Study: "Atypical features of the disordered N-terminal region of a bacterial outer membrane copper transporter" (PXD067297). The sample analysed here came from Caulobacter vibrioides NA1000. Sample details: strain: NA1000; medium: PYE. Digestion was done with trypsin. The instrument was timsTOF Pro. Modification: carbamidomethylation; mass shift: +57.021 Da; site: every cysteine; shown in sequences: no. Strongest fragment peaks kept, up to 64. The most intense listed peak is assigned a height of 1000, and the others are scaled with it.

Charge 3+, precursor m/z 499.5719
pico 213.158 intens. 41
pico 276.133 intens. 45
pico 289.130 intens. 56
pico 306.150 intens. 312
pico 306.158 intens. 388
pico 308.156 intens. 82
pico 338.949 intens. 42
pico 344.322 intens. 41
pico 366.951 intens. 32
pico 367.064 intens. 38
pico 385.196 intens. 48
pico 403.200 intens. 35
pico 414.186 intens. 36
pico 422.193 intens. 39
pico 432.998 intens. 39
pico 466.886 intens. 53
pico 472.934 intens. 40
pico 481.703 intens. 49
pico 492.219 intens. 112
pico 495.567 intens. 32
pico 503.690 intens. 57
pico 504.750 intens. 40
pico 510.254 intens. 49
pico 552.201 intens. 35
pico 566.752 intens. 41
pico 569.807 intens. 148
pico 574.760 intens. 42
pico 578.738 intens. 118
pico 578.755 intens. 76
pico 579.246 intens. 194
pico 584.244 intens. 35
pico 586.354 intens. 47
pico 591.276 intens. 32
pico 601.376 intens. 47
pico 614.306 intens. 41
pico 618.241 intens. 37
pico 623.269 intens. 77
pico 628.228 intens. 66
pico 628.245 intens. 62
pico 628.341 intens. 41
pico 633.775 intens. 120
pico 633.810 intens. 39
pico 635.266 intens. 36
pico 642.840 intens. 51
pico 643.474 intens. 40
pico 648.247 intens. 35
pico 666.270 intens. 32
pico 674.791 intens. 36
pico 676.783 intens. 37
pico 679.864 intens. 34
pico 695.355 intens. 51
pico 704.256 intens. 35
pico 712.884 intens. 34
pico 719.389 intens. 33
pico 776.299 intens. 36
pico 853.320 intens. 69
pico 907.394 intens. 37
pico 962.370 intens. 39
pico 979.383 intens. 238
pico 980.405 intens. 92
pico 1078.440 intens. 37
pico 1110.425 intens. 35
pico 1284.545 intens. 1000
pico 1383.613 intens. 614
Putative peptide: LVQFDRDMADMR
Est. probability: 0.98
Next best: -
Chemical formula: C62H101N19O20S2
Mass error: +1.8 ppm
Species: Caulobacter vibrioides
Neutral mass: 1495.694 Da
Assignments:
1284.545 → y10+
1383.613 → y11+
306.158 → y2+
633.775 → y10-H2O++
492.219 → y4+
623.269 → y5+
578.755 → y9++
289.130 → y2-NH3+
276.133 → QF internal
213.158 → b2+